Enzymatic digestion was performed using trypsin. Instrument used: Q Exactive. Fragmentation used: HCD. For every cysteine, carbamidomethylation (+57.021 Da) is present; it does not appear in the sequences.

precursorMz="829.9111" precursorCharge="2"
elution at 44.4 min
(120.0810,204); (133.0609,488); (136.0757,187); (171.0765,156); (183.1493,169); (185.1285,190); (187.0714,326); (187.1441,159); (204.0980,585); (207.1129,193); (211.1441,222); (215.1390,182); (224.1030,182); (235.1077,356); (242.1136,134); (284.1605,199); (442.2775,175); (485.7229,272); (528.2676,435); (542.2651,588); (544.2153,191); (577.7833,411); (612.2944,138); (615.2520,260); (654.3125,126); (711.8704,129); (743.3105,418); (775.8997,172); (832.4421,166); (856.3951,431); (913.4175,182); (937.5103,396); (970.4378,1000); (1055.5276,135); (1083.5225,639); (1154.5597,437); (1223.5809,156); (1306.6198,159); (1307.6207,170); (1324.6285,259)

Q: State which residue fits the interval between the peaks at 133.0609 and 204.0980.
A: Measured gap 71.0371 versus residue mass 71.0371: a match to alanine (A).

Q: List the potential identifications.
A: DSFGHAQLGGLASTLAN (99%)

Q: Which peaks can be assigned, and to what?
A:
mz,ion
133.06,y1
204.10,y2
544.22,b5
615.25,b6
743.31,b7
856.40,b8
913.42,b9
970.44,b10
485.72,b10 2+
1083.52,b11
542.27,b11 2+
1154.56,b12
577.78,b12 2+
187.07,y2-NH3
1223.58,b13-H2O
612.29,b13-H2O 2+
1324.63,b14-H2O
1055.53,a11
185.13,LA internal
187.14,TL-CO internal
207.11,SF-CO internal
215.14,TL internal
235.11,SF internal
120.08,F immonium

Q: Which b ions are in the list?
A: b5, b6, b7, b8, b9, b10, b11 and b12.